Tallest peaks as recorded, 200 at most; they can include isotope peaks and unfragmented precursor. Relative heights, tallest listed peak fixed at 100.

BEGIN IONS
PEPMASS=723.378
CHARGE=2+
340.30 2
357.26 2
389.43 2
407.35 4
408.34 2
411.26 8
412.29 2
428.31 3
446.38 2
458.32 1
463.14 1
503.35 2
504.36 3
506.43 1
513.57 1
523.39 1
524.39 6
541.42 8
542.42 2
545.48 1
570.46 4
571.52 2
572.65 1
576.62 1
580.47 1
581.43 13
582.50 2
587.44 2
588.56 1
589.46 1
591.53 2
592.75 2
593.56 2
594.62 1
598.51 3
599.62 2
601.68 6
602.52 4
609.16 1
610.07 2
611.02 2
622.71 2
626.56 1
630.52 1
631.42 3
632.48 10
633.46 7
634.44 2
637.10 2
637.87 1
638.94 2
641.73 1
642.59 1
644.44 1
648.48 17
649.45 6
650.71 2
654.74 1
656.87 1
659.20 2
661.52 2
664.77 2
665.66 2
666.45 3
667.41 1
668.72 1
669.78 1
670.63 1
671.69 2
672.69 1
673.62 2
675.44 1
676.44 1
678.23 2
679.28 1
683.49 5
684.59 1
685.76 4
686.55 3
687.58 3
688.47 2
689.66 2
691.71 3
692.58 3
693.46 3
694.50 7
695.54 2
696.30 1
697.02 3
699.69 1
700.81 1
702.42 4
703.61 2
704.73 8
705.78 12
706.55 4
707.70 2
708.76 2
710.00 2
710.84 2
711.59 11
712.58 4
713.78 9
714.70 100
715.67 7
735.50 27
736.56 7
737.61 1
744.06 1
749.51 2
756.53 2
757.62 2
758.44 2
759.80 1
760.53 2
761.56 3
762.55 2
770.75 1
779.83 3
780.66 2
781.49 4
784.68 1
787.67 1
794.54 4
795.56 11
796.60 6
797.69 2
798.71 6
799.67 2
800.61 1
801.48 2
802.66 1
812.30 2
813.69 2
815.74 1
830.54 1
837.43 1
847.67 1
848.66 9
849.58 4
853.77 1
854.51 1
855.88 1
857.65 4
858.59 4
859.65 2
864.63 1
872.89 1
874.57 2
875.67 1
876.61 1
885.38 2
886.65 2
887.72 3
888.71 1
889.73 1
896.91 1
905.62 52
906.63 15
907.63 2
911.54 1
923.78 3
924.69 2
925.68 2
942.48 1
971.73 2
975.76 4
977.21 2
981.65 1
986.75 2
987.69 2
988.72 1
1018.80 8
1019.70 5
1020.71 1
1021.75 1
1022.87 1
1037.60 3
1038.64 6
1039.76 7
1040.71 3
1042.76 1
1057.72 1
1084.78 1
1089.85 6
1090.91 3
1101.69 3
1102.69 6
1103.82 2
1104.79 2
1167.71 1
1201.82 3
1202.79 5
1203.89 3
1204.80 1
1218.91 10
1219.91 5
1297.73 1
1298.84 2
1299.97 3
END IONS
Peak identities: 428.31: b4, 504.36: y4, 524.39: b5-NH3, 541.42: b5, 542.42: b5 13C, 581.43: b6-NH3, 582.50: b6-NH3 13C, 598.51: b6, 648.48: y6, 649.45: y6 13C, 711.59: b7, 712.58: b7 13C, 714.70: parent-H2O 2+, 735.50: y7, 736.56: y7 13C, 798.71: b8, 799.67: b8 13C, 848.66: y8, 849.58: y8 13C, 887.72: y9-H2O, 888.71: y9-H2O 13C, 905.62: y9, 906.63: y9 13C, 1018.80: y10, 1019.70: y10 13C, 1039.76: b11-H2O, 1089.85: y11, 1090.91: y11 13C, 1201.82: y12-NH3, 1218.91: y12, 1219.91: y12 13C
Matches:
* QVEALGLSGSDLEK - 99%
Modified residues: none; Formula: C61H104N16O24; Calculated monoisotopic mass: 1444.7409 Da; Matched intensity: 47%; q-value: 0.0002

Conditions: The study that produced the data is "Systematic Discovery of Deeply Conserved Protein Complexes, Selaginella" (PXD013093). The sample analysed here came from Selaginella moellendorffii. Recorded for this sample: run type: fraction series; material: green tissue; extract: native protein extract, size exclusion chromatography; fraction: SEC fraction 12. Enzyme used for proteolysis: trypsin. Data acquired on Orbitrap Fusion Lumos. Fragment masses are of low resolution, good to about 0.5 m/z.